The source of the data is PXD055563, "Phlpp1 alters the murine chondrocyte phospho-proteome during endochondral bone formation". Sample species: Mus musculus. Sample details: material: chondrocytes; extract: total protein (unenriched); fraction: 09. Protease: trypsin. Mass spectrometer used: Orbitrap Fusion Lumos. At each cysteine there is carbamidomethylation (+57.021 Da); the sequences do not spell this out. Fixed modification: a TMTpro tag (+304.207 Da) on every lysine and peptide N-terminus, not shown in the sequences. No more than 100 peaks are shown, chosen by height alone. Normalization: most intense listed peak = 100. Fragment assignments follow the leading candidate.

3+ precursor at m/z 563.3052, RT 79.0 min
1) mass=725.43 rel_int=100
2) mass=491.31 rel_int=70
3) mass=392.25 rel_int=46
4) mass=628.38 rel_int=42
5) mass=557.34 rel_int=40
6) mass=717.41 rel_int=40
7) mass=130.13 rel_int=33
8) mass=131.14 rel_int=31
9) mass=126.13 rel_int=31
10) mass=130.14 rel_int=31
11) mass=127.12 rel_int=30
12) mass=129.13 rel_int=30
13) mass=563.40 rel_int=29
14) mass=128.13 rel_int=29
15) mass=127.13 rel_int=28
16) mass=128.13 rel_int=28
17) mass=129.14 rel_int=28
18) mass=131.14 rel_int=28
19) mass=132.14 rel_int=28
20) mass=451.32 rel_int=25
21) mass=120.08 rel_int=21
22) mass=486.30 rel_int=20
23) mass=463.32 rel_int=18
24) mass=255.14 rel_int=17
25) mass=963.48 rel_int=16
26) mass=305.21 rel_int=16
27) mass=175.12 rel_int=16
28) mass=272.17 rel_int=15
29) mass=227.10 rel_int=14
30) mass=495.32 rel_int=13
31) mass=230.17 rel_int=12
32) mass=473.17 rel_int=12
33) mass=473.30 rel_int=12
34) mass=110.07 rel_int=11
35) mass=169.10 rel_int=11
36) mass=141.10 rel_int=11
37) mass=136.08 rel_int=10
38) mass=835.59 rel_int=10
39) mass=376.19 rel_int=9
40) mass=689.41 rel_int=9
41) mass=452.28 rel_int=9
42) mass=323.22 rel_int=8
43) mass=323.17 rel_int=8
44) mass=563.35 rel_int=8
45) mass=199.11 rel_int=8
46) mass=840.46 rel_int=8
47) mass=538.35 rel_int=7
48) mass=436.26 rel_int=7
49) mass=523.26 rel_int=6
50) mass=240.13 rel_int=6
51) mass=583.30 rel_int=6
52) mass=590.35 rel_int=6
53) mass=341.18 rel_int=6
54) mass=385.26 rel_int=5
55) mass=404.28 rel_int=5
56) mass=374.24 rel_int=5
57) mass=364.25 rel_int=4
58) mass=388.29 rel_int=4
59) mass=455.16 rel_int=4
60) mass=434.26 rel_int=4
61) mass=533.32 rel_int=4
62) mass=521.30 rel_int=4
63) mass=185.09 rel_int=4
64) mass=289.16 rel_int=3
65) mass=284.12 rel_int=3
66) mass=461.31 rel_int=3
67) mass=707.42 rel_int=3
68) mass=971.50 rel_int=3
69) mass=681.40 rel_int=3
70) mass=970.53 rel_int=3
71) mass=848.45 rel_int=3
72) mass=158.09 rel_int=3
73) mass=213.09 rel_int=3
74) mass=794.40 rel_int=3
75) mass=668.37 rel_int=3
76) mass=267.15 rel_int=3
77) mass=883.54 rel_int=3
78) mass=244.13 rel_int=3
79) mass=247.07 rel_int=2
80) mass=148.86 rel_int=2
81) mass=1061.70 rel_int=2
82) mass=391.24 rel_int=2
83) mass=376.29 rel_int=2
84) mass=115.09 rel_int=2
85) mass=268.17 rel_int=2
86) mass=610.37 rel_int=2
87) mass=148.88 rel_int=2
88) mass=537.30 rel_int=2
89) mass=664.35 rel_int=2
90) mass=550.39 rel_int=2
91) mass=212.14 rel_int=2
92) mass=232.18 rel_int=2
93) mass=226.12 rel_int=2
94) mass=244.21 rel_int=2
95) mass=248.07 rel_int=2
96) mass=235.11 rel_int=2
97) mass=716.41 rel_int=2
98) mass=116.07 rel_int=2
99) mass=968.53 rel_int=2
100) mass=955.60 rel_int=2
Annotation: 175.12 y1 +R; 272.17 y2 +P; 385.26 y3 +I; 486.30 y4 +T; 557.34 y5 +A; 628.38 y6 +A; 725.43 y7 +P; 840.46 y8 +D; 971.50 y9 +M; 392.25 b1 +S; 491.31 b2 +V; 717.41 b4 +PE; 848.45 b5 +M; 963.48 b6 +D; 158.09 y1-NH3; 255.14 y2-NH3; 610.37 y6-H2O; 707.42 y7-H2O; 473.30 b2-H2O; 364.25 a1; 463.32 a2; 689.41 a4; 141.10 internal PA-CO; 169.10 internal PA; 185.09 internal DP-CO; 199.11 internal PE-CO; 213.09 internal DP; 226.12 internal AAT-H2O; 227.10 internal PE; 240.13 internal PAA; 244.13 internal AAT; 247.07 internal MD; 284.12 internal DPA; 341.18 internal PAAT; 473.17 internal PEMD; 305.21 whole tag; 126.13 reporter ion; 127.12 reporter ion; 127.13 reporter ion; 128.13 reporter ion; 128.13 reporter ion; 129.13 reporter ion; 129.14 reporter ion; 130.13 reporter ion; 130.14 reporter ion; 131.14 reporter ion; 131.14 reporter ion; 132.14 reporter ion
Top hit: SVPEMDPAATIPR
How sure: very high
Elemental formula: C67[13C]7H123N17[15N]2O23S; Matched intensity: 76%; Bond coverage: 11 of 12; From protein: TOM1-like protein 2 (Tom1l2, Q5SRX1); Location: 168-180; Observed mass: 1686.894 Da; Order taken from the database: P3-E4